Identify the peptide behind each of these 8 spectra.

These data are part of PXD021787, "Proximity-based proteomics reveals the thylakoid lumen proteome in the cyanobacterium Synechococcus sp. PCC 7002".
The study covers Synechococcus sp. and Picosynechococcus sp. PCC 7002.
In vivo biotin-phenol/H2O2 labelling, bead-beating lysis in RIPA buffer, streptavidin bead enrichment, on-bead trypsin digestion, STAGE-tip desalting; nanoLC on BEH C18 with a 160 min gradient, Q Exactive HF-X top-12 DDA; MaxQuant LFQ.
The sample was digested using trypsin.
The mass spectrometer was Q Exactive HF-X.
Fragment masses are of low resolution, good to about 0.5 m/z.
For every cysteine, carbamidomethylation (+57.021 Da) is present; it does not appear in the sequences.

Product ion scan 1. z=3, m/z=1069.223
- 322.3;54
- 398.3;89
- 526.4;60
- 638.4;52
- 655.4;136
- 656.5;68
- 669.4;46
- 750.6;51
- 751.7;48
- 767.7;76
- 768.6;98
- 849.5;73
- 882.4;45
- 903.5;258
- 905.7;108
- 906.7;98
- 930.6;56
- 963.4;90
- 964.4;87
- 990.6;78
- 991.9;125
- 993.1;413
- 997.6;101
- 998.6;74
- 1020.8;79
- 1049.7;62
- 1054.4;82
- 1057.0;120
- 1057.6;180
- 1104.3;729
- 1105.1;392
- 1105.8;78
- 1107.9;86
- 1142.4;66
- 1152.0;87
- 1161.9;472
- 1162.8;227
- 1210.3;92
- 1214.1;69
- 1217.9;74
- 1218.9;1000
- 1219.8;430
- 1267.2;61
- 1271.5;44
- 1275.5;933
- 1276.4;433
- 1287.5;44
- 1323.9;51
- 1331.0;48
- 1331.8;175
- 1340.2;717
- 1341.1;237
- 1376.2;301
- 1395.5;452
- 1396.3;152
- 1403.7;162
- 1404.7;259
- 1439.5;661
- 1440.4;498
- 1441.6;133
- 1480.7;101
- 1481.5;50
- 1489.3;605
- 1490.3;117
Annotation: 322.3 [y_2 +FR], 903.5 [y_8], 990.6 [y_9 +S], 849.5 [y_15^2], 905.7 [y_16^2 +L], 963.4 [y_17^2 +D], 1104.3 [y_20^2 +PAL], 1161.9 [y_21^2 +D], 1218.9 [y_22^2 +N], 1275.5 [y_23^2 +L], 1340.2 [y_24^2 +E], 1403.7 [y_25^2 +Q], 1439.5 [y_26^2 +A], 993.1 [y_27^3 +V], 398.3 [b_4], 526.4 [b_5 +Q], 655.4 [b_6 +E], 768.6 [b_7 +L], 882.4 [b_8 +N], 997.6 [b_9 +D], 1107.9 [b_20^2], 638.4 [b_6-17], 998.6 [b_9 isotope]
Leading candidate: VQVAQELNDPALDLWVTHIASPGIQADFR isolated at M+2
Conf.: 98%
Alternatives: none close
Modified residues: none
Calculated mass: 3202.6411 Da
From protein: 4-diphosphocytidyl-2-C-methyl-D-erythritol kinase (ispE, B1XK39)
Measured neutral mass: 3204.647 Da (M+2 peak)
Order not fixed by the main ion series: V1-Q2, P10-L12, W15-A20, P22-D27, F28-R29

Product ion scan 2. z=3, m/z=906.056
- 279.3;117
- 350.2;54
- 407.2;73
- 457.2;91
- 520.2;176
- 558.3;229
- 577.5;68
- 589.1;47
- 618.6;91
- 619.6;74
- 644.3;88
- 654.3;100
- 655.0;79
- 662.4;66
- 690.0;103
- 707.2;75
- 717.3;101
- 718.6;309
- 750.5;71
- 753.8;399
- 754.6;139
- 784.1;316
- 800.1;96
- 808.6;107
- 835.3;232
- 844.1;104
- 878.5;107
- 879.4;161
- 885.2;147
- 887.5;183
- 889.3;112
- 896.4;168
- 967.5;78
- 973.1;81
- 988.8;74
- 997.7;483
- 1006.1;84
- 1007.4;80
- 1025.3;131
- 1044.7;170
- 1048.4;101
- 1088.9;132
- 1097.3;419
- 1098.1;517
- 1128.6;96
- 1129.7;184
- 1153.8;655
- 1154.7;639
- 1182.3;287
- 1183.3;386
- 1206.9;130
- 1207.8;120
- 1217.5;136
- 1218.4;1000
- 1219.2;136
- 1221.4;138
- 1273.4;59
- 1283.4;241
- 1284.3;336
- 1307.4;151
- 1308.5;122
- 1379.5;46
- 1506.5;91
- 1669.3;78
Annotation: 279.3 [y_2 +ME], 350.2 [y_3 +A], 407.2 [y_4 +G], 520.2 [y_5 +I], 1044.7 [y_9], 662.4 [b_7], 1307.4 [b_14], 654.3 [b_14^2], 690.0 [b_15^2 +A], 718.6 [b_16^2 +G], 1506.5 [b_17 +A], 753.8 [b_17^2], 835.3 [b_18^2 +Y], 1048.4 [b_21^2 +FDY], 1097.3 [b_22^2 +V], 1153.8 [b_23^2 +I], 1182.3 [b_24^2 +G], 1218.4 [b_25^2 +A], 1283.4 [b_26^2 +M], 879.4 [y_8-18], 644.3 [b_7-18], 1308.5 [b_14 isotope]
Leading candidate: AVATGMMSGDDAAEAGAYFDYVIGAME isolated at M+3
Conf.: 90%
Alternatives: none close
Modified residues: none
Calculated mass: 2712.1394 Da
From protein: Allophycocyanin alpha subunit (apcA, B1XQM2)
Measured neutral mass: 2715.146 Da (M+3 peak)
Order not fixed by the main ion series: A1-M7, S8-E14, F19-Y21

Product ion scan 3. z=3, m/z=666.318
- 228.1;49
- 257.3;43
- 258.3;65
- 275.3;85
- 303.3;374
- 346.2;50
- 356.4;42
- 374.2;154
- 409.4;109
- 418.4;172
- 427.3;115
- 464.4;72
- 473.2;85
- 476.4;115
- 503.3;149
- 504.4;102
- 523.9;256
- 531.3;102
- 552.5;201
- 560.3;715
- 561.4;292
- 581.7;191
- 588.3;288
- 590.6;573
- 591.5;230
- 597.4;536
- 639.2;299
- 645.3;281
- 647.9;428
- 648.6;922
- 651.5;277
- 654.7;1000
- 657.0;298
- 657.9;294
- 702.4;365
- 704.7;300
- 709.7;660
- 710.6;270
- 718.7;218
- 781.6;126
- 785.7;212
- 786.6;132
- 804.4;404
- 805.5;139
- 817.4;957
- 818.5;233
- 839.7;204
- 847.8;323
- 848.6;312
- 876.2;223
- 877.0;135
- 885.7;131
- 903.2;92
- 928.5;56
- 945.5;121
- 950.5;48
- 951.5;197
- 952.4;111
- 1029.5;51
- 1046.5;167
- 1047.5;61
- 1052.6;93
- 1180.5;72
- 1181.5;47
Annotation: 303.3 [y_2 +QR], 418.4 [y_3 +D], 531.3 [y_4 +L], 645.3 [y_5 +N], 702.4 [y_6 +G], 817.4 [y_7 +N[Deamidated]], 945.5 [y_8 +Q], 473.2 [y_8^2], 1046.5 [y_9 +T], 523.9 [y_9^2], 597.4 [y_10^2 +M[Oxidation]], 704.7 [y_12^2 +DV], 885.7 [y_15^2 +QAY], 228.1 [b_2 +VK], 356.4 [b_3 +Q], 427.3 [b_4 +A], 804.4 [b_7 +YDV], 951.5 [b_8 +M[Oxidation]], 476.4 [b_8^2], 1052.6 [b_9 +T], 1180.5 [b_10 +Q], 648.6 [b_11^2 +N[Deamidated]], 847.8 [b_15^2], 928.5 [y_8-17], 464.4 [y_8-18^2], 1029.5 [y_9-17], 588.3 [y_10-18^2], 781.6 [b_14-18^2], 903.2 [b_16-18^2], 409.4 [y_7^2 or b_4-18], 590.6 [b_10^2 or b_5], 805.5 [b_7 isotope], 818.5 [y_7 isotope], 952.4 [b_8 isotope], 1047.5 [y_9 isotope], 1181.5 [b_10 isotope]
Leading candidate: VKQAYDVM[Oxidation]TQN[Deamidated]GNLDQR
Conf.: 99%
Alternatives: none close
Modified residues: oxidation on M8 and deamidation on N11
Calculated mass: 1995.9320 Da
From protein: 2,3-bisphosphoglycerate-independent phosphoglycerate mutase (gpmI, B1XJ47)
Measured neutral mass: 1995.932 Da
Order not fixed by the main ion series: V1-K2, D6-V7, Q16-R17

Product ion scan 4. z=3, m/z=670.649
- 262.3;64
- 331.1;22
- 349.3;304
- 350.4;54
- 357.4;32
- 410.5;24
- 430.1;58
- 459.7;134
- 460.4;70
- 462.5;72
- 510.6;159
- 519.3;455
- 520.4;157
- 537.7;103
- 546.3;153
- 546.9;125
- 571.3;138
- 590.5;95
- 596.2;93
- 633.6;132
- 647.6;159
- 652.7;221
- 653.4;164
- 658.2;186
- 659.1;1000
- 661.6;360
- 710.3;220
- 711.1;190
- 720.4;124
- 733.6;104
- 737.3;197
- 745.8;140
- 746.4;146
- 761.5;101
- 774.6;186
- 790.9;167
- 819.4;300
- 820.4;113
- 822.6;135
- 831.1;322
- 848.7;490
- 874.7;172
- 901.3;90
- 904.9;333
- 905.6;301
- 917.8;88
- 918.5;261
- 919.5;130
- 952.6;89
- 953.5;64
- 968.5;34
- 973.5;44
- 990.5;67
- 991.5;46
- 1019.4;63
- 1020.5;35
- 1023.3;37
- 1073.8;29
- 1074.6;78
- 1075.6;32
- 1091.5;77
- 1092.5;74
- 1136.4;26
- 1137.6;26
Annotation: 262.3 [y_2 +SR], 349.3 [y_3 +S], 462.5 [y_4 +L], 590.5 [y_6 +AG], 647.6 [y_7 +G], 761.5 [y_8 +N], 990.5 [y_10 +ND], 1091.5 [y_11 +T], 546.3 [y_11^2], 596.2 [y_12^2 +V], 720.4 [b_7], 819.4 [b_8 +V], 918.5 [b_9 +V], 1019.4 [b_10 +T], 510.6 [b_10^2], 710.3 [b_14^2], 774.6 [b_16^2 +AG], 831.1 [b_17^2 +L], 874.7 [b_18^2 +S], 973.5 [y_10-17], 1074.6 [y_11-17], 952.6 [y_19-18^2], 519.3 [y_5 or b_5], 745.8 [b_15^2 or y_15^2], 350.4 [y_3 isotope], 820.4 [b_8 isotope], 919.5 [b_9 isotope], 991.5 [y_10 isotope], 1020.5 [b_10 isotope], 1075.6 [y_11-17 isotope]
Leading candidate: SPNGYSNVVTNDNGAGLSSR isolated at M+1
Conf.: 98%
Alternatives: none close
Modified residues: none
Calculated mass: 2007.9246 Da
From protein: DNA-directed RNA polymerase subunit beta' (rpoC2, B1XHW1)
Measured neutral mass: 2008.925 Da (M+1 peak)
Order not fixed by the main ion series: S1-N7, N11-D12, A15-G16, S19-R20

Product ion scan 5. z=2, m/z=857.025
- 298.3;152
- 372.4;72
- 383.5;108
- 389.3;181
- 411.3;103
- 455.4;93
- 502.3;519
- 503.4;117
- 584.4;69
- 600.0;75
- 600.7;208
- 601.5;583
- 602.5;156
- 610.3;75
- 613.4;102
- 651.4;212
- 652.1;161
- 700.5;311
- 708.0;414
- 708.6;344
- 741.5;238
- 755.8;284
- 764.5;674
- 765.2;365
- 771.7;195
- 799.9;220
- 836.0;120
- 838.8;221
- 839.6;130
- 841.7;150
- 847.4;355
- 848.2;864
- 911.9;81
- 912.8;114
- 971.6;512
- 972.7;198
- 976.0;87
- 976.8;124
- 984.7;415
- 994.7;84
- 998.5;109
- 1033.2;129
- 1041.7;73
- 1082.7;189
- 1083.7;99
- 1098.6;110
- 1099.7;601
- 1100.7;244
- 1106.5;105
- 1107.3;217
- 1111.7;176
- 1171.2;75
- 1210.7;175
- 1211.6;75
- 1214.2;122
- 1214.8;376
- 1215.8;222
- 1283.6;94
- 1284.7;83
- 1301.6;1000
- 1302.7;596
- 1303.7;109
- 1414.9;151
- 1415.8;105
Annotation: 389.3 [y_3 +NKK], 502.3 [y_4 +L], 601.5 [y_5 +V], 700.5 [y_6 +V], 771.7 [y_7 +A], 971.6 [y_9 +IS], 1099.7 [y_10 +Q], 1214.8 [y_11 +D], 1301.6 [y_12 +S], 651.4 [y_12^2], 1414.9 [y_13 +L], 708.0 [y_13^2], 764.5 [y_14^2 +L], 799.9 [y_15^2 +A], 298.3 [b_3 +IAL], 411.3 [b_4 +L], 613.4 [b_6 +SD], 741.5 [b_7 +Q], 1111.7 [b_11], 1210.7 [b_12 +V], 372.4 [y_3-17], 584.4 [y_5-17], 1082.7 [y_10-17], 994.7 [b_10-18], 847.4 [parent-18^2], 503.4 [y_4 isotope], 602.5 [y_5 isotope], 972.7 [y_9 isotope], 1083.7 [y_10-17 isotope], 1100.7 [y_10 isotope], 1211.6 [b_12 isotope], 1215.8 [y_11 isotope], 1302.7 [y_12 isotope], 1415.8 [y_13 isotope]
Leading candidate: IALLSDQISAVVLNKK isolated at M+1
Conf.: 99%
Alternatives: none close
Modified residues: none
Calculated mass: 1711.0244 Da
From protein: UPF0367 protein SYNPCC7002_A0153 (SYNPCC7002_A0153, B1XM20)
Measured neutral mass: 1712.035 Da (M+1 peak)
Order not fixed by the main ion series: I8-S9, N14-K16

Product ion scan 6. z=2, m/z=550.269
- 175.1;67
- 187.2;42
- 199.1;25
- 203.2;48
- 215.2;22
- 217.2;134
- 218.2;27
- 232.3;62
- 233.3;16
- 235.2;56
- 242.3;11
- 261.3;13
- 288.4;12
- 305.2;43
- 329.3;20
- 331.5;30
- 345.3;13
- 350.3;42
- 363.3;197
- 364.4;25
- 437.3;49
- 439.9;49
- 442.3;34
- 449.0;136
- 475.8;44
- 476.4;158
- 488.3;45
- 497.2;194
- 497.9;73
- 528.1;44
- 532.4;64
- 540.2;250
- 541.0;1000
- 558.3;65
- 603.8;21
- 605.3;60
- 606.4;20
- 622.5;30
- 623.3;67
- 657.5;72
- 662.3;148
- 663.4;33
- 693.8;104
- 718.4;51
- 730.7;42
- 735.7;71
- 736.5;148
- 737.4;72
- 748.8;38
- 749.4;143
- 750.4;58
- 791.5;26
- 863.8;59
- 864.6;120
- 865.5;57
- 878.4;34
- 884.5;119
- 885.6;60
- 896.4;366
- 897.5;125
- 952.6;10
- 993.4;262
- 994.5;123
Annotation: 235.2 [y_2 +ES], 363.3 [y_3 +K], 476.4 [y_4 +L], 662.3 [y_5 +W], 749.4 [y_6 +S], 896.4 [y_7 +F], 449.0 [y_7^2], 203.2 [b_2 +AM], 350.3 [b_3 +F], 437.3 [b_4 +S], 623.3 [b_5 +W], 736.5 [b_6 +L], 864.6 [b_7 +K], 993.4 [b_8 +E], 217.2 [y_2-18], 605.3 [b_5-18], 718.4 [b_6-18], 175.1 [a_2], 541.0 [parent-18^2], 364.4 [y_3 isotope], 606.4 [b_5-18 isotope], 663.4 [y_5 isotope], 737.4 [b_6 isotope], 750.4 [y_6 isotope], 865.5 [b_7 isotope], 897.5 [y_7 isotope], 994.5 [b_8 isotope]
Leading candidate: AMFSWLKES isolated at M+1
Conf.: 99%
Alternatives: none close
Modified residues: none
Calculated mass: 1097.5216 Da
From protein: Ketol-acid reductoisomerase (NADP(+)) (ilvC, B1XL20)
Measured neutral mass: 1098.523 Da (M+1 peak)
Order not fixed by the main ion series: A1-M2

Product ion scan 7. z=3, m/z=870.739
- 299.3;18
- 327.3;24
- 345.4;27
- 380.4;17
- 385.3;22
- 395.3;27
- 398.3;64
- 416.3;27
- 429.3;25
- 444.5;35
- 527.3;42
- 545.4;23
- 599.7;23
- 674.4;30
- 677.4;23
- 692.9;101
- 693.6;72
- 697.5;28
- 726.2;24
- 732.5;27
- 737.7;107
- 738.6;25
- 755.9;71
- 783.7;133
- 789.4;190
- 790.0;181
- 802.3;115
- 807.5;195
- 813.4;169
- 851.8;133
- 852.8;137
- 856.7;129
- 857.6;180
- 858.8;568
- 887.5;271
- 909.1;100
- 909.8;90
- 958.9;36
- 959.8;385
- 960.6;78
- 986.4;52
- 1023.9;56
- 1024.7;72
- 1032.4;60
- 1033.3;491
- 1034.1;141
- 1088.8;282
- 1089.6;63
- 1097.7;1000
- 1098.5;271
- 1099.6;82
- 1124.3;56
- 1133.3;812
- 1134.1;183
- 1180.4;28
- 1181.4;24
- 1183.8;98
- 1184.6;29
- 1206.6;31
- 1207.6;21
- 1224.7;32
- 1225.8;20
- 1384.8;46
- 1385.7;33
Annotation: 395.3 [y_3 +GYR], 857.6 [y_7], 429.3 [y_7^2], 986.4 [y_8 +E], 737.7 [y_13^2], 802.3 [y_14^2 +E], 909.1 [y_16^2 +DV], 959.8 [y_17^2 +T], 1033.3 [y_18^2 +M[Oxidation]], 1097.7 [y_19^2 +E], 1133.3 [y_20^2 +A], 1183.8 [y_21^2 +T], 789.4 [y_21^3], 813.4 [y_22^3 +A], 416.3 [b_5], 545.4 [b_6 +E], 1088.8 [y_19-18^2], 398.3 [b_5-18], 527.3 [b_6-18], 674.4 [b_7-18], 851.8 [y_15^2 or y_23^3]
Leading candidate: GDATAEM[Oxidation]TDVEGFAVLEPLHDGYR isolated at M+1
Conf.: 90%
Alternatives: none close
Modified residues: oxidation on M7
Calculated mass: 2608.1751 Da
From protein: Catalase-peroxidase (katG, B1XK45)
Measured neutral mass: 2609.195 Da (M+1 peak)
Order not fixed by the main ion series: G1-D2, D9-V10, G12-L16, P18-D21, G22-R24

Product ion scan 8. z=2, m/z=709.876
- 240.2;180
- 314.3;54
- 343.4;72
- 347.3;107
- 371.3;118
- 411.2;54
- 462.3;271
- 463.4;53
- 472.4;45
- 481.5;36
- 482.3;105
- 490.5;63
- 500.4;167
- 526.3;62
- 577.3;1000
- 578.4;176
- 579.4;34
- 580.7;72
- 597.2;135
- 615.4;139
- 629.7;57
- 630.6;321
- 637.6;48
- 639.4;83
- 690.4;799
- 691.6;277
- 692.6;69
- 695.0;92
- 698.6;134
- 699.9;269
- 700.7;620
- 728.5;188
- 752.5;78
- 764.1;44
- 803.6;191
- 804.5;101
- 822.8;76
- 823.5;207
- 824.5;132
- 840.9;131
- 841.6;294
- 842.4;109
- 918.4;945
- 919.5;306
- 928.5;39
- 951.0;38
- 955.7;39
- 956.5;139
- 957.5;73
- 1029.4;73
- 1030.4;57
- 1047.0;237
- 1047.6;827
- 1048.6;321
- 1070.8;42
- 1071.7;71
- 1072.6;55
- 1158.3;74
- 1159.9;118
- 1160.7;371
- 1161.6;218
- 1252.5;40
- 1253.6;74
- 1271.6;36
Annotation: 347.3 [y_3 +SLK], 462.3 [y_4 +D], 577.3 [y_5 +D], 690.4 [y_6 +I], 803.6 [y_7 +L], 918.4 [y_8 +D], 1047.6 [y_9 +E], 1160.7 [y_10 +L], 630.6 [y_11^2 +V], 371.3 [b_4], 500.4 [b_5 +E], 615.4 [b_6 +D], 728.5 [b_7 +L], 841.6 [b_8 +I], 956.5 [b_9 +D], 1071.7 [b_10 +D], 1271.6 [b_12 +SL], 240.2 [b_3-18], 482.3 [b_5-18], 823.5 [b_8-18], 343.4 [a_4], 472.4 [a_5], 928.5 [a_9], 700.7 [parent-18^2], 463.4 [y_4 isotope], 578.4 [y_5 isotope], 804.5 [y_7 isotope], 824.5 [b_8-18 isotope], 842.4 [b_8 isotope], 919.5 [y_8 isotope], 957.5 [b_9 isotope], 1048.6 [y_9 isotope], 1072.6 [b_10 isotope], 1161.6 [y_10 isotope]
Leading candidate: ASVLEDLIDDSLK isolated at M+1
Conf.: 99%
Alternatives: none close
Modified residues: none
Calculated mass: 1416.7348 Da
From protein: Trigger factor (tig, B1XL18)
Measured neutral mass: 1417.737 Da (M+1 peak)
Order not fixed by the main ion series: A1-S2, S11-L12